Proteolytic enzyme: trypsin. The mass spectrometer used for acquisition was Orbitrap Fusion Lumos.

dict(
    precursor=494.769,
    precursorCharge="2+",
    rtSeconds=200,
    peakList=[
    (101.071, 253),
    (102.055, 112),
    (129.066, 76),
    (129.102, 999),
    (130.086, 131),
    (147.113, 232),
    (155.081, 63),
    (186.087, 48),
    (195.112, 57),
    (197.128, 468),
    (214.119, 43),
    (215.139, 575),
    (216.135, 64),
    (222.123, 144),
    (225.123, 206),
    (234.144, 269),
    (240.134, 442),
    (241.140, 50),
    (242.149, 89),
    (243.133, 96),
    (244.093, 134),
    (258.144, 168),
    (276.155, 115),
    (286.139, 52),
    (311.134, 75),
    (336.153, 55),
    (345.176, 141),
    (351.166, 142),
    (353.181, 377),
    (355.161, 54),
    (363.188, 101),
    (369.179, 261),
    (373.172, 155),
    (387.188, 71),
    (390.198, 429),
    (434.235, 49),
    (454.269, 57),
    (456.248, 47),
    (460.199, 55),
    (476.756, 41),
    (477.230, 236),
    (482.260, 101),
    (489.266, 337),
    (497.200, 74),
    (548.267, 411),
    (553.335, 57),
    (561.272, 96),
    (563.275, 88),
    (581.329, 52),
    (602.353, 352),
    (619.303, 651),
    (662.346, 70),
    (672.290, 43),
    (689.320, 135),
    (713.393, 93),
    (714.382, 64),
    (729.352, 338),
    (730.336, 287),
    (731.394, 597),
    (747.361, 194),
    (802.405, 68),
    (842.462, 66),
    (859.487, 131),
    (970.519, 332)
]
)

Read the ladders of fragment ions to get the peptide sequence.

The neutral mass is 987.523 Da for the 2+ precursor at m/z 494.769.

Beginning at water plus a proton (19.018), read the y ions from the C-terminus:
y1 147.113: +128.095 = K
y2 276.155: +129.042 = E
y3 390.198: +114.043 = N
y4 489.266: +99.068 = V
y5 602.353: +113.087 = L/I
y6 731.394: +129.041 = E
y7 859.487: +128.093 = K
Mass difference, last y ion to MH+: 129.04 = E

b ions read from the N-terminal end; the starting point is a proton (1.007):
b2 258.144: +257.137 = a gap that may be E + K, or R + T (this step gives no order)
b3 387.188: +129.044 = E

The peptide matched here is EKELVNEK; its mass is calculated as 987.524 Da. The steps do not tell L from I, so the letters chosen there are not shown by the ladders.

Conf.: almost certain, 99%
Fragment ions:
* 102.055 = a1+
* 129.102 = y1-H2O+
* 130.086 = y1-NH3+
* 147.113 = y1+
* 240.134 = b2-H2O+
* 258.144 = b2+
* 276.155 = y2+
* 369.179 = b3-H2O+
* 373.172 = y3-NH3+
* 387.188 = b3+
* 390.198 = y3+
* 456.248 = internal ELVN
* 482.260 = b4-H2O+
* 489.266 = y4+
* 581.329 = b5-H2O+
* 602.353 = y5+
* 731.394 = y6+
* 842.462 = y7-NH3+
* 859.487 = y7+